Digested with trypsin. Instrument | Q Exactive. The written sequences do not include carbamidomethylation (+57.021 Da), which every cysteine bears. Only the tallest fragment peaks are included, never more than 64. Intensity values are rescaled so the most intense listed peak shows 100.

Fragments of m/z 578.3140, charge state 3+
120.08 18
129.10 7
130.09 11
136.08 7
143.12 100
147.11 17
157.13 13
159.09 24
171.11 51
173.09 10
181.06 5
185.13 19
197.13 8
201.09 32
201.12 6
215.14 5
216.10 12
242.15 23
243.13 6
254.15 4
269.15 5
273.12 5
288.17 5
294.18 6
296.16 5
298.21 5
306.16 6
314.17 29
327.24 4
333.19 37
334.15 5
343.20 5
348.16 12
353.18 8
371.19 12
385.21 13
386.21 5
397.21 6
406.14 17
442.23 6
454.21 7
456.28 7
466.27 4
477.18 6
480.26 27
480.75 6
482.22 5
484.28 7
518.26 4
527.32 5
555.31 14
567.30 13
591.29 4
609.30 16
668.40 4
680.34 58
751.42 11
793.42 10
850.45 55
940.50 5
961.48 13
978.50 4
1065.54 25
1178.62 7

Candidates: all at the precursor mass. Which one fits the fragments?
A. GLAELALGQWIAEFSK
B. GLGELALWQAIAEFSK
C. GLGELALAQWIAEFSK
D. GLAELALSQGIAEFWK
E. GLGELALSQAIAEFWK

D

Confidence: confident, 99%
Peak assignments: 143.12 is a2; 680.34 is y5; 850.45 is y7; 171.11 is b2; 333.19 is y2; 201.09 is int. AE; 314.17 is int. LAE; 480.26 is y3; 1065.54 is y9; 159.09 is imm. W; 242.15 is b3; 185.13 is int. LA; 120.08 is imm. F; 147.11 is y1; 609.30 is y4; 555.31 is b6; 961.48 is y8-NH3; 385.21 is int. AELA; 157.13 is int. LA-CO; 216.10 is int. SQ; 348.16 is int. AEF; 371.19 is b4; 130.09 is y1-NH3; 793.42 is y6; 173.09 is int. AE-CO; 353.18 is b4-H2O; 129.10 is y1-H2O; 456.28 is a5; 1178.62 is y10; 484.28 is b5; 243.13 is int. EL; 306.16 is int. FW-CO; 480.75 is y8-H2O++; 201.12 is int. LS; 343.20 is a4; 386.21 is int. LSQG; 940.50 is b10; 215.14 is int. EL-CO; 296.16 is int. LAE-H2O; 527.32 is a6; 298.21 is int. LAL; 334.15 is int. FW; 273.12 is int. SQG; 668.40 is b7; 466.27 is b5-H2O; 978.50 is y8; 591.29 is y4-H2O